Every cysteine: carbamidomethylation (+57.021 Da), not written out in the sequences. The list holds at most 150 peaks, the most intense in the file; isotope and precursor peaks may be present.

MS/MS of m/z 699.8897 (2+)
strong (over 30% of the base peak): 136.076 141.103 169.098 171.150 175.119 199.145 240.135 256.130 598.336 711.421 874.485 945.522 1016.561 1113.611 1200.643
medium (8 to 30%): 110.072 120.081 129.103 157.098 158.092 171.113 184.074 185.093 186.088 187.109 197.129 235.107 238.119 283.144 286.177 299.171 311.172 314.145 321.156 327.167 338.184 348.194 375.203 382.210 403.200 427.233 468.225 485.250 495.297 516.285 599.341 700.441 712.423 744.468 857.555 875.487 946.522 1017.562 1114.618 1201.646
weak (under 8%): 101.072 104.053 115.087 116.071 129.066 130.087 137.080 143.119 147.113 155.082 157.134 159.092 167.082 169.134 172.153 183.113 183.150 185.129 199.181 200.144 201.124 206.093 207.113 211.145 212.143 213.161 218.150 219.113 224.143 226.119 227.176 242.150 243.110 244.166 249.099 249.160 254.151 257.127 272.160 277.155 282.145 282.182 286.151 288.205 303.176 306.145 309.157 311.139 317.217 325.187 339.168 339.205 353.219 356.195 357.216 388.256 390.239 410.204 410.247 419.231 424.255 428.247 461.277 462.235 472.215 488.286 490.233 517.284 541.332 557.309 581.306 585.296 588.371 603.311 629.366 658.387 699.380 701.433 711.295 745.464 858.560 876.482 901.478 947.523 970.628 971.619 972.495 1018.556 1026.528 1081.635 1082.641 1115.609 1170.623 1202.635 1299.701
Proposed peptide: VVSPAAYLLFYR [99%]
Modified residues: none
Chemical formula: C69H103N15O16
Theoretical neutral mass: 1397.7707 Da
Precursor error: -4.2 ppm
Bond coverage: 11 of 11
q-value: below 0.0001
Measured neutral mass: 1397.765 Da
Annotation: 175.12: y1 | 338.18: y2 | 485.25: y3 | 598.34: y4 | 711.42: y5 | 874.49: y6 | 945.52: y7 | 1016.56: y8 | 1113.61: y9 | 557.31: y9++ | 1200.64: y10 | 1299.70: y11 | 199.15: b2 | 286.18: b3 | 158.09: y1-NH3 | 321.16: y2-NH3 | 468.23: y3-NH3 | 581.31: y4-NH3 | 171.15: a2 | 141.10: int(PA-CO) | 157.10: int(SP-CO) | 167.08: int(SP-H2O) | 169.10: int(PA) | 185.09: int(SP) | 187.11: int(VS) | 199.18: int(LL-CO) | 207.11: int(AY-CO) | 227.18: int(LL) | 235.11: int(AY) | 238.12: int(SPA-H2O) | 240.14: int(PAA) | 249.16: int(YL-CO) | 256.13: int(SPA) | 277.16: int(YL) | 283.14: int(FY-CO) | 306.15: int(AAY) | 311.14: int(FY) | 327.17: int(SPAA) | 348.19: int(AYL) | 390.24: int(YLL) | 403.20: int(PAAY) | 419.23: int(AAYL) | 461.28: int(AYLL) | 516.29: int(PAAYL) | 629.37: int(PAAYLL) | 120.08: F immonium | 136.08: Y immonium | 137.08: Y immonium isotope | 172.15: a2 isotope | 517.28: int(PAAYL) isotope | 599.34: y4 isotope | 712.42: y5 isotope | 875.49: y6 isotope | 946.52: y7 isotope | 947.52: y7 2nd isotope | 1017.56: y8 isotope | 1114.62: y9 isotope | 1201.65: y10 isotope

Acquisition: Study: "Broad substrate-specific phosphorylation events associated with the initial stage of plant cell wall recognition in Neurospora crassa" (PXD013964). The sample derives from Neurospora crassa. Peptides were produced with trypsin as the protease. Run on Q Exactive.